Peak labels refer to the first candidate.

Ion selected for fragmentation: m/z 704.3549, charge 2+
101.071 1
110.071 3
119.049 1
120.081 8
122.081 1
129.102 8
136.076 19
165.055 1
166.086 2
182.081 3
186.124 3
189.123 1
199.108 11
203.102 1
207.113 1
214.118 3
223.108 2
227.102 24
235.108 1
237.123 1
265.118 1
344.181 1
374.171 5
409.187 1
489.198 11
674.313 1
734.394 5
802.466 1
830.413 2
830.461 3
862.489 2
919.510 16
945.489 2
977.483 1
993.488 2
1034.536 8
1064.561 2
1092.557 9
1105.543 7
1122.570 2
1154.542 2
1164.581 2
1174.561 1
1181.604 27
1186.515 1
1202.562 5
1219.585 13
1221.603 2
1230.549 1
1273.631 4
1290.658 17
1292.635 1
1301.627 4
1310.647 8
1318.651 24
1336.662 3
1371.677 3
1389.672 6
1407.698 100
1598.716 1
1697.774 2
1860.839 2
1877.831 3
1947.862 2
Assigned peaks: y2 +VA (189.123), y6 (734.394), y7 +K (862.489), y8 +G (919.510), y9 +D (1034.536), y10 +F (1181.604), y11 +E (1310.647), b2 +PE (227.102), b3 +F (374.171), b4 +D (489.198), b6 +GK (674.313), b7 +R (830.413), b8 +F (977.483), b9 +Q (1105.543), b10 +N (1219.585), b11 +V (1318.651), y10-NH3 (1164.581), y11-H2O (1292.635), b10-NH3 (1202.562), b11-NH3 (1301.627), a2 (199.108), a11 (1290.658), precursor (1407.698), internal GK (186.124), internal NV (214.118), imm(Q) (101.071), imm(F) (120.081)
Candidate: PEFDGKRFQNVA - 99%
Mods: none | Chemical formula: C63H94N18O19 | Theoretical neutral mass: 1406.6943 Da | Bond coverage: 11 of 11 | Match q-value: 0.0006 | Residues the ladder does not order: none

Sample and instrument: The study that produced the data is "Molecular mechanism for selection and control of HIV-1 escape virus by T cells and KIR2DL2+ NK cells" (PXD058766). Organisms in this study: Homo sapiens and Human immunodeficiency virus 1. Sample details: strain: CD4.221-C*12:02; material: B lymphoblastoid cells; treatment: HIV-1 NL4-3 PolV472A infection; genotype: virus Pol V472A mutant; time: 3 days post infection; extract: HLA class I peptides (W6/32 immunoprecipitation); fraction: odd fraction pool. Prep note: protease digestion skipped. Source instrument: Q Exactive HF.